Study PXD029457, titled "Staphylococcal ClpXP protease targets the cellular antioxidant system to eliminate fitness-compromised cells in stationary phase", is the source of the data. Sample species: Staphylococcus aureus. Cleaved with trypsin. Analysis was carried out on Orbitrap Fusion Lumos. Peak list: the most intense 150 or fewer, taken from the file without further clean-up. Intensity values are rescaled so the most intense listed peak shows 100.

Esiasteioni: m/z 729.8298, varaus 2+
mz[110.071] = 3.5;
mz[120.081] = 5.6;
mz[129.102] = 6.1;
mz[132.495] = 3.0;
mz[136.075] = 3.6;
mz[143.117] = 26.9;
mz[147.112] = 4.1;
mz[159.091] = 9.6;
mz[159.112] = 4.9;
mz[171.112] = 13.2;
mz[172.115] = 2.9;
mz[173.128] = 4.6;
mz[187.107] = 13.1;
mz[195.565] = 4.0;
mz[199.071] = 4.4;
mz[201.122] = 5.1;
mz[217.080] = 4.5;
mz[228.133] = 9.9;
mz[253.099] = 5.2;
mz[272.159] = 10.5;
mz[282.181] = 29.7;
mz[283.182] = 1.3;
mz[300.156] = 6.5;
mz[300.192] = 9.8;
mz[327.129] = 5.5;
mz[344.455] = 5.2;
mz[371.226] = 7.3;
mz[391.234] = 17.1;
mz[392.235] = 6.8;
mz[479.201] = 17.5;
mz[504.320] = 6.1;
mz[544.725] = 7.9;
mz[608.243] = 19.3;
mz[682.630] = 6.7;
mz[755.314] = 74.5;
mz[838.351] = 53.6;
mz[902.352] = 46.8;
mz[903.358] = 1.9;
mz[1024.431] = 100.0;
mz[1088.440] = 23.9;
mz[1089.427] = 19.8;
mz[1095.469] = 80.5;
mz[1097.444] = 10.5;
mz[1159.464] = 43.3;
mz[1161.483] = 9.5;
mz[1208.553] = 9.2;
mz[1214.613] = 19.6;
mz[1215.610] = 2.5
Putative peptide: VSIAWM(ox)FESC(cam)GR (prob. 99%)
Mods: oxidation on M6 and carbamidomethylation on C10
Formula: C63H95N17O19S2
Matched intensity: 75%
Matched peaks:
- Imm-F, 120.081
- Imm-W, 159.091
- a2, 159.112
- internal SI-CO, 173.128
- b2, 187.107
- internal ES-H2O, 199.071
- internal SI, 201.122
- internal ES, 217.080
- internal SIA, 272.159
- b3-H2O, 282.181
- b3-H2O isotope, 283.182
- b3, 300.192
- b4, 371.226
- y4, 479.201
- y8++, 544.725
- y5, 608.243
- y6, 755.314
- y7-CH4SO, 838.351
- y7, 902.352
- y7 isotope, 903.358
- y8-CH4SO, 1024.431
- y8, 1088.440
- y9-CH4SO, 1095.469
- y9, 1159.464
- y10-CH4SO, 1208.553